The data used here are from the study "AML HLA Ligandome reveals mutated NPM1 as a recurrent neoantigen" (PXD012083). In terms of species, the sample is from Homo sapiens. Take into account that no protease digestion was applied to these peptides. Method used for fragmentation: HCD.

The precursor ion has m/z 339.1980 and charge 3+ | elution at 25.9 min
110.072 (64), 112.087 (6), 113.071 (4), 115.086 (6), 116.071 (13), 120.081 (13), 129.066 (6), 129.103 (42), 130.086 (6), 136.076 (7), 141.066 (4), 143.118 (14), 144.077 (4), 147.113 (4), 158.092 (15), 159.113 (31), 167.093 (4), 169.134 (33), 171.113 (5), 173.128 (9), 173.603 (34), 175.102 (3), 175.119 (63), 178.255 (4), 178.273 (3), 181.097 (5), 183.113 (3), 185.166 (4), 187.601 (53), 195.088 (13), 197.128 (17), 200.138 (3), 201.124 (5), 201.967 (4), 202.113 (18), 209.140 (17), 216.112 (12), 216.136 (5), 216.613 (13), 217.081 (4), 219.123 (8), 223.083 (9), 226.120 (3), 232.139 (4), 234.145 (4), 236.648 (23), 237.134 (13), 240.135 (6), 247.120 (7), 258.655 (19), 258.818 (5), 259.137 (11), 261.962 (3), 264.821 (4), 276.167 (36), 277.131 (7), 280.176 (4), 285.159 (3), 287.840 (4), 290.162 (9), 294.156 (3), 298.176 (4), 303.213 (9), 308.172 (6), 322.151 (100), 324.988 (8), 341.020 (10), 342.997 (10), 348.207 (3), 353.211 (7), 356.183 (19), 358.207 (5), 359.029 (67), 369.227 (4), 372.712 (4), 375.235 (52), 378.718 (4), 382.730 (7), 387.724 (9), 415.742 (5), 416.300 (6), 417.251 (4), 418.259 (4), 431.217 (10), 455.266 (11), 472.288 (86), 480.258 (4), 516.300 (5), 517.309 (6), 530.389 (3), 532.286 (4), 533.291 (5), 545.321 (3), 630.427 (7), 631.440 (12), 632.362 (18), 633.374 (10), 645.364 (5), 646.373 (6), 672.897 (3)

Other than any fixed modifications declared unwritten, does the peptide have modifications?
Negative.

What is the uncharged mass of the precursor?
The neutral mass is 1014.572 Da, from (m/z − 1.00728) × 3.

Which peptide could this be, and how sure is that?
HVHGLPVTR - 0.99

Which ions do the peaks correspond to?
{"imm(H)": 110.072, "imm(R-NH3)": 112.087, "y1-NH3": 158.092, "y1": 175.119, "b3++": 187.601, "a2": 209.140, "b4++": 216.112, "b2-H2O": 219.123, "y4++": 236.648, "b2": 237.134, "y2-NH3": 259.137, "y2": 276.167, "int VHG": 294.156, "int PVT": 298.176, "int HGL": 308.172, "b3-H2O": 356.183, "y3-NH3": 358.207, "y3": 375.235, "b4": 431.217, "y4-NH3": 455.266, "y4": 472.288}

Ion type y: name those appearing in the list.
y1, y2, y3 and y4.

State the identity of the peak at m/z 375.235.
Identity of m/z 375.235: y3 - the last 3 residues (VTR), charge 1+.

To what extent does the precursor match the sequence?
The m/z should be 339.1980 in theory, so the error is -0.1 ppm.